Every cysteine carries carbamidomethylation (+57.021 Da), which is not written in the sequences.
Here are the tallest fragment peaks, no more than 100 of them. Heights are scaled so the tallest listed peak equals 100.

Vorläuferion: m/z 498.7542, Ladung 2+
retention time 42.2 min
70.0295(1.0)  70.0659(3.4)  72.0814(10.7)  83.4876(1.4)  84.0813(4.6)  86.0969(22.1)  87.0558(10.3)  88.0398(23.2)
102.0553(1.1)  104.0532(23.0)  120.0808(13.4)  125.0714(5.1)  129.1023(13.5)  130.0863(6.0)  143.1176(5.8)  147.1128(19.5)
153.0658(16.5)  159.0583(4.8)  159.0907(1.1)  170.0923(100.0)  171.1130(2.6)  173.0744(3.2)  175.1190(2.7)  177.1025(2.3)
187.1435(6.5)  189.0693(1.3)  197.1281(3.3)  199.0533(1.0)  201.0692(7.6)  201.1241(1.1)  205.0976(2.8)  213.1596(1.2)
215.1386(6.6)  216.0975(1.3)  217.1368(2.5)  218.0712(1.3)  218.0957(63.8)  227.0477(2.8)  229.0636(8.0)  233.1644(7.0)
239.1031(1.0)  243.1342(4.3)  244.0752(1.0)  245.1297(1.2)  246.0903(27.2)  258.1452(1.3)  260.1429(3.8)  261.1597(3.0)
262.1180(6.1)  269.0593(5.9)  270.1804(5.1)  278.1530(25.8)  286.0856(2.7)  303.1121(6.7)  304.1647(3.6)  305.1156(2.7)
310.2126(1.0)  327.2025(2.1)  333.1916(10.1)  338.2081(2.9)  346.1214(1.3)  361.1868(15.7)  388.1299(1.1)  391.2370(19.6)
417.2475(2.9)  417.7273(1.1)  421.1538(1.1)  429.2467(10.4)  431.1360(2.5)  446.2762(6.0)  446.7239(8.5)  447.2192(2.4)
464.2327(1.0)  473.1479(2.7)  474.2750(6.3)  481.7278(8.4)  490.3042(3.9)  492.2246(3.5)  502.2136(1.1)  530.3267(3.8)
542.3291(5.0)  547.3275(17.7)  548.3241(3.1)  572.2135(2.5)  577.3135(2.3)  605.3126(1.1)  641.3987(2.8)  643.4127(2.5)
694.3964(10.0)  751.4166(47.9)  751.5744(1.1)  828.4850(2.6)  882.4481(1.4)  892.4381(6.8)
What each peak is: y1 +K = 147.11; y2 +M = 278.15; y3 +I = 391.24; y4 +V = 490.30; y5 +G = 547.33; y6 +F = 694.40; y7 +G = 751.42; b2 +NM = 246.09; b3 +G = 303.11; y1-H2O = 129.10; y1-NH3 = 130.09; y2-H2O = 260.14; b2-NH3 = 229.06; b3-NH3 = 286.09; a1 = 87.06; a2 = 218.10; internal-GF-CO = 177.10; internal-MG = 189.07; internal-GF = 205.10; internal-VI = 213.16; internal-IM-CO = 217.14; internal-IM = 245.13; internal-GFG = 262.12; internal-GVI = 270.18; internal-FGV = 304.16; internal-GFGV = 361.19; internal-FGVI = 417.25; imm(V) = 72.08; imm(K-NH3) = 84.08; imm(L/I) = 86.10; imm(M) = 104.05; imm(F) = 120.08
Candidate: NMGFGVIMK (firm, 99%)
Matched intensity: 54%; Bond coverage: 7 of 8; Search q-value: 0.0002; Protein: Amine oxidase (PSYICH_LOCUS12640, A0A9P0GFJ3); Location: 296-304; Species: Psylliodes chrysocephalus; Precursor neutral mass: 995.494 Da; Order not shown by the fragments: N1-M2

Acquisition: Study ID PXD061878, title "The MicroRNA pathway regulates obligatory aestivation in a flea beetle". Species sampled: Psylliodes chrysocephalus. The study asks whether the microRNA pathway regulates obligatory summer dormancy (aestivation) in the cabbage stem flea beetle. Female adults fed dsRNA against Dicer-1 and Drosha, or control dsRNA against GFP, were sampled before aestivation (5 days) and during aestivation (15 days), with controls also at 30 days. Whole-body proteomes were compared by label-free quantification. Conditions of this sample: material: whole body, adult females (pool of 4). Protein cleavage by trypsin. Instrument = Q Exactive; fragmentation = HCD.